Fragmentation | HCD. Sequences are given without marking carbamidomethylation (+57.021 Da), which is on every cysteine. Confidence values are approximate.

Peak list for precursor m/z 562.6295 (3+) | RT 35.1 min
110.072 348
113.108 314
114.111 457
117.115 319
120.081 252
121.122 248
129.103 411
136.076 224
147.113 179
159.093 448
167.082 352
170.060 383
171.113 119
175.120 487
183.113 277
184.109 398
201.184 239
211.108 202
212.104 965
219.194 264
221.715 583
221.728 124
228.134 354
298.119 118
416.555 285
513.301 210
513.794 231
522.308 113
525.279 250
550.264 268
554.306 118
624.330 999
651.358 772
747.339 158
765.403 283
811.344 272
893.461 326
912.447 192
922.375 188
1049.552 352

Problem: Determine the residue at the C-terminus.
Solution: R, that is, arginine.

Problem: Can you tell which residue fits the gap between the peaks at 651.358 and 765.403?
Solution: Peak-to-peak difference 114.045; matches asparagine (N), residue mass 114.043.

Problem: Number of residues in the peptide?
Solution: A total of 15 residues.

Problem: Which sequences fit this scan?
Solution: LNPNPTGVQNPHIER
Conf.: confident, 99%

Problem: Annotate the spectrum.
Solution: y1 = 175.120 | y4 = 554.306 | y5 = 651.358 | y6 = 765.403 | y7 = 893.461 | y9 = 1049.552 | y9^2+ = 525.279 | y11^2+ = 624.330 | b2 = 228.134 | b2-NH3 = 211.108 | imm(H) = 110.072

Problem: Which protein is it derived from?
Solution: Dual specificity mitogen-activated protein kinase kinase 4 (MAP2K4, P45985), residues 61 to 75.

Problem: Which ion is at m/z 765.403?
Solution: The identity of the m/z 765.403 peak is y6: the last 6 residues (NPHIER), charge 1+.